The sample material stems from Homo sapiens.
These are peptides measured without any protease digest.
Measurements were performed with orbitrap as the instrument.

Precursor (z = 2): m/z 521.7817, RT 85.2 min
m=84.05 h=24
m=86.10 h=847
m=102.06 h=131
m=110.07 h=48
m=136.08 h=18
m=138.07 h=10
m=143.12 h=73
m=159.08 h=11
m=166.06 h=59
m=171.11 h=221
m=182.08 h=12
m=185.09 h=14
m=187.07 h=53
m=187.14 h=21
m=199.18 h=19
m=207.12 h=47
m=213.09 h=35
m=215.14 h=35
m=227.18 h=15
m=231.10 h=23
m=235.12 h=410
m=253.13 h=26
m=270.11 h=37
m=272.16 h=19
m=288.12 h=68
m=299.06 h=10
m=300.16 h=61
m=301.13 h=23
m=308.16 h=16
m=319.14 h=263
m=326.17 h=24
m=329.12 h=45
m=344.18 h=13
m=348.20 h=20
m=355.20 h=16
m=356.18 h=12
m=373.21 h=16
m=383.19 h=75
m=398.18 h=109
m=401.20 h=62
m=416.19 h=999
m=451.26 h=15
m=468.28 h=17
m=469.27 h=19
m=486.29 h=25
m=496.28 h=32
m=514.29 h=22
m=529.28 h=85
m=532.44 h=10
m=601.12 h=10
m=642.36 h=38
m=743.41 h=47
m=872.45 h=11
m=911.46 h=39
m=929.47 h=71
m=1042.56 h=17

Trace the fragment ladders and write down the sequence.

From precursor m/z 521.7817 and charge 2+, the neutral mass comes to 1041.549 Da.

From a start of water plus a proton (19.018), the y ions read from the C-terminal end:
y1 182.08: +163.06 = Y
y2 319.14: +137.06 = H
y3 416.19: +97.05 = P
y4 529.28: +113.09 = L/I
y5 642.36: +113.08 = L/I
y6 743.41: +101.05 = T
y7 872.45: +129.04 = E
y8 929.47: +57.02 = G
Delta (MH+ - last y): 113.09 = L/I

Starting from a proton (1.007), the b series reads from the N-terminus:
b2 171.11: +170.10 = tentatively A + V, or G + L/I, order unknown
b3 300.16: +129.05 = E
b4 401.20: +101.04 = T
b5 514.29: +113.09 = L/I

Calculated mass 1041.549 Da; matched peptide LGETLIPHY. Telling L from I takes more than these masses.

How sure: almost certain
Peak identities: y(1) +Y (182.08), y(2) +H (319.14), y(3) +P (416.19), y(4) +I (529.28), y(5) +L (642.36), y(6) +T (743.41), y(7) +E (872.45), y(8) +G (929.47), b(2) +LG (171.11), b(3) +E (300.16), b(4) +T (401.20), b(5) +L (514.29), y(2)-H2O (301.13), y(3)-H2O (398.18), y(8)-H2O (911.46), b(4)-H2O (383.19), b(5)-H2O (496.28), a(2) (143.12), a(3) (272.16), a(4) (373.21), a(5) (486.29), p (1042.56), internal GE-CO (159.08), internal GE (187.07), internal TL-CO (187.14), internal LI-CO (199.18), internal PH-CO (207.12), internal ET-H2O (213.09), internal TL (215.14), internal LI (227.18), internal ET (231.10), internal PH (235.12), internal GET-H2O (270.11), internal GET (288.12), internal ETL-H2O (326.17), internal ETL (344.18), internal IPH (348.20), imm E-H2O (84.05), imm L/I (86.10), imm E (102.06), imm H (110.07), imm Y (136.08)